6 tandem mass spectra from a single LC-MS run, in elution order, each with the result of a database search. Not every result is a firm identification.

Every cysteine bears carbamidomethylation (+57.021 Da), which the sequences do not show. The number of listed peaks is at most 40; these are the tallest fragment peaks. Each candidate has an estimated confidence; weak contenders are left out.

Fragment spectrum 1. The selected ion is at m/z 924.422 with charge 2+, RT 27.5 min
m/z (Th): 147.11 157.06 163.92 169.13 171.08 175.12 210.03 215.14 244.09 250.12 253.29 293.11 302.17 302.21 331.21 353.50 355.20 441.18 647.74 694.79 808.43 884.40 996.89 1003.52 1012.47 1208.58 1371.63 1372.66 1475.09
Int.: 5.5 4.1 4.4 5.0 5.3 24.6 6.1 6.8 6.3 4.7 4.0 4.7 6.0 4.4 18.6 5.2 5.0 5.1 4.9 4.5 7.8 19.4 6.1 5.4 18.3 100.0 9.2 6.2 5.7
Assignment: SSSTNYPVQSSSYEGVR
Confidence: 0.90
Calculated mass: 1846.8333 Da | Bond coverage: 5 of 16
Peak assignments:
157.06 b2-H2O
175.12 y1
244.09 b3-H2O
293.11 int(YE)
331.21 y3
884.40 y8
1012.47 y9
1208.58 y11

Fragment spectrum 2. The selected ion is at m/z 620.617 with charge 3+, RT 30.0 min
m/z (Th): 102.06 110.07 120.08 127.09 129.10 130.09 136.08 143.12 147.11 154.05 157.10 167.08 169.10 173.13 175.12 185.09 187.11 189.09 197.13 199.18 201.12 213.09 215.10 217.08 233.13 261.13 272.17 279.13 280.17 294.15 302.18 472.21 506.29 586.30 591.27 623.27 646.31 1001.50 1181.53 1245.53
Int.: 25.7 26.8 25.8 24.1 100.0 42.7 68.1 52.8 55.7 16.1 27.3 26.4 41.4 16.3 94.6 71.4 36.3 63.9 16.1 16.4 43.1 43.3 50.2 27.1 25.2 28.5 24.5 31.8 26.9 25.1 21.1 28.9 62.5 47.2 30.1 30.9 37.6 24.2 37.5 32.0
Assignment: SEPSLTPEESAM[+15.9949]LCHR
Confidence: 0.60
Could also be: something else (0.40)
Peak assignments:
102.06 immonium E
110.07 immonium H
175.12 y1
189.09 a2
217.08 b2
472.21 y3
591.27 y10-CH4SO 2+
623.27 y10 2+
1181.53 y10-CH4SO
1245.53 y10

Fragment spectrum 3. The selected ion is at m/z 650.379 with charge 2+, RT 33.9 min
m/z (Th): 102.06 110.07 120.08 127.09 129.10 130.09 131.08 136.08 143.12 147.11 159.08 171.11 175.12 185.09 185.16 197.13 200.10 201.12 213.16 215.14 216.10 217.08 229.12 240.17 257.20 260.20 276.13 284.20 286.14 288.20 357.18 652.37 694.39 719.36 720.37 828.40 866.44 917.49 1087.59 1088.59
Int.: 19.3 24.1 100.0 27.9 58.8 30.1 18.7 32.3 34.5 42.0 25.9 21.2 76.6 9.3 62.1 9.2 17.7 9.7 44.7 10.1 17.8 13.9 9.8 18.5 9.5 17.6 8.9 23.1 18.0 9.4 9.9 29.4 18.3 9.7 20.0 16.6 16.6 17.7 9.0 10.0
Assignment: IVAVEGDKVEIK
Confidence: 0.80
Could also be: something else (0.20)
Peak assignments:
102.06 immonium E
129.10 y1-H2O
130.09 y1-NH3
147.11 y1
185.16 a2
213.16 b2
260.20 y2
284.20 b3
286.14 int(VEG)
357.18 int(AVEG)
917.49 y8
1087.59 y10
1088.59 y10 isotope

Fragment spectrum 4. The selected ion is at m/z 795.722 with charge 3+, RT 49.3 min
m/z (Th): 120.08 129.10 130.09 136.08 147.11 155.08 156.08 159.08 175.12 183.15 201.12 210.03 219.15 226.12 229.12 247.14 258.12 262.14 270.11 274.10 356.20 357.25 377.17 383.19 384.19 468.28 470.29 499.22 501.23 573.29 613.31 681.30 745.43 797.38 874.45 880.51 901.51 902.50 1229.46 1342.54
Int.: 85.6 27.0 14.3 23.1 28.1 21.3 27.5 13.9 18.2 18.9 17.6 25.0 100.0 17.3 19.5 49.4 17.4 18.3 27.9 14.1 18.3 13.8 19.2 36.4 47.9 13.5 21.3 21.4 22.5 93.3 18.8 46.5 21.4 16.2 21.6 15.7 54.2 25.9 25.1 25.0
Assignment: no confident match

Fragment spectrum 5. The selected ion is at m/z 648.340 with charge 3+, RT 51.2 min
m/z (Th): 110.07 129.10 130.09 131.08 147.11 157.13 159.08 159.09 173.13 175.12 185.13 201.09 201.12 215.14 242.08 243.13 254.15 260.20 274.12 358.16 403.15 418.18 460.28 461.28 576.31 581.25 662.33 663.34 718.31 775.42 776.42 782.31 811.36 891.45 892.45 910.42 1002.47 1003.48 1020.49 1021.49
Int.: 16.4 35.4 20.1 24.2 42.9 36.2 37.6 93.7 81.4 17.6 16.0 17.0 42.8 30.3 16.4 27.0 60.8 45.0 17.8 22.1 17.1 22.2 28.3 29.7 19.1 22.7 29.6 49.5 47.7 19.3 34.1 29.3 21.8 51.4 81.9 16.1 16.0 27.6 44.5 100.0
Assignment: no reliable match

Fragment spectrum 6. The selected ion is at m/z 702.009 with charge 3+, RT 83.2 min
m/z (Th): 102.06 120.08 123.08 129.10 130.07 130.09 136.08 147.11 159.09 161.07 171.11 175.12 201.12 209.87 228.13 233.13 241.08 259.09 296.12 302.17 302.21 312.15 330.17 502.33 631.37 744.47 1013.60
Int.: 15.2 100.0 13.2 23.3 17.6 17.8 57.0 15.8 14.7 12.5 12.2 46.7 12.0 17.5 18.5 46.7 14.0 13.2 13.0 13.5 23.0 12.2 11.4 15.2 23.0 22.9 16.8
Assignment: VQEEEVDM[+15.9949]DPTALELLTR
Confidence: 0.90
Calculated mass: 2103.0042 Da | Bond coverage: 6 of 17
Peak assignments:
102.06 immonium E
175.12 y1
228.13 b2
502.33 y4
631.37 y5
744.47 y6
1013.60 y9

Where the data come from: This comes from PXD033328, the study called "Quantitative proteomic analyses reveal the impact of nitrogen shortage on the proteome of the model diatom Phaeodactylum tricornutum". The material is from Phaeodactylum tricornutum. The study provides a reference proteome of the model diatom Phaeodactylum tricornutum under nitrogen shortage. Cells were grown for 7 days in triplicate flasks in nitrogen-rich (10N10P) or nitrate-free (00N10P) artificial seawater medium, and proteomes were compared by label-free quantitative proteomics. 20 µg protein stacked in NuPAGE gel, in-gel trypsin digestion, tip-based strong cation exchange into 4 fractions, C18 desalting; nanoLC (Reprosil C18, 140 min gradient) on Q Exactive HF, data-dependent MS/MS. The sample: strain: Pt1 CCMP2561; material: cells; time: 7 days. Peptides were produced with trypsin as the protease. These are HCD spectra acquired on Q Exactive HF.